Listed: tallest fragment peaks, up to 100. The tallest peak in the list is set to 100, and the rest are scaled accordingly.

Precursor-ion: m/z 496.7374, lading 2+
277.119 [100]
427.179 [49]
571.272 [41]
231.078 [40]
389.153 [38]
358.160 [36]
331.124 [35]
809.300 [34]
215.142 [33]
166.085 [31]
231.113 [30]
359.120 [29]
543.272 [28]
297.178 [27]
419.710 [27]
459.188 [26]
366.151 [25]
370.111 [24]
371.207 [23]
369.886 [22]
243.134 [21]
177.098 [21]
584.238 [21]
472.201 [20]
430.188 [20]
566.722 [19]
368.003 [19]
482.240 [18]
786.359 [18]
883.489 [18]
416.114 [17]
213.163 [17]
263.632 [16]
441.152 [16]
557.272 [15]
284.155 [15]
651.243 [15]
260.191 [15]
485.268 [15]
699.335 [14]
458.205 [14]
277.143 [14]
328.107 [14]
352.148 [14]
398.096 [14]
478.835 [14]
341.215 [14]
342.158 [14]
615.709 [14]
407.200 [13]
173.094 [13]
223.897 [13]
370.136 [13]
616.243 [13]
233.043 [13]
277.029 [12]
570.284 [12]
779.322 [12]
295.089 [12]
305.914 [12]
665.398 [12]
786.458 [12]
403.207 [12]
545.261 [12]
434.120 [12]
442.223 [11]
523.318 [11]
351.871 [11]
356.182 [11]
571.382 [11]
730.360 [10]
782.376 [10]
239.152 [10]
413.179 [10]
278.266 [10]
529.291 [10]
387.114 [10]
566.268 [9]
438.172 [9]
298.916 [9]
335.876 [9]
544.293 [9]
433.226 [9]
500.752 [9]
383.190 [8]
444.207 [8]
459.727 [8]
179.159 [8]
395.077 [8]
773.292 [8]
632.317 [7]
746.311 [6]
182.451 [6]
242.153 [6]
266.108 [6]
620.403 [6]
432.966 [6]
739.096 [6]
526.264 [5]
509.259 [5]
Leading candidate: IEDNVQQF (prob. 0.98)
Modifications: none
Chemical formula: C43H65N11O16
Theoretical neutral mass: 991.4611 Da
Bonds covered: 6 of 7
From protein: Collagen alpha-3(VI) chain (Col6a3, E9PWQ3)
Location: 935-942
Organism: Mus musculus
Measured neutral mass: 991.460 Da
Specificity: one end was not made by the enzyme
Residues the ladder does not order: I1-E2
Ions assigned: y1 (166.085), a2 (215.142), b2 (243.134), y2-NH3 (277.119), b3 (358.160), a4 (444.207), b4 (472.201), b5 (571.272), b6 (699.335)

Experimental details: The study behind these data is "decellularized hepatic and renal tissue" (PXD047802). This sample is of Mus musculus origin. The digesting enzyme was trypsin. Spectra were acquired on impact II.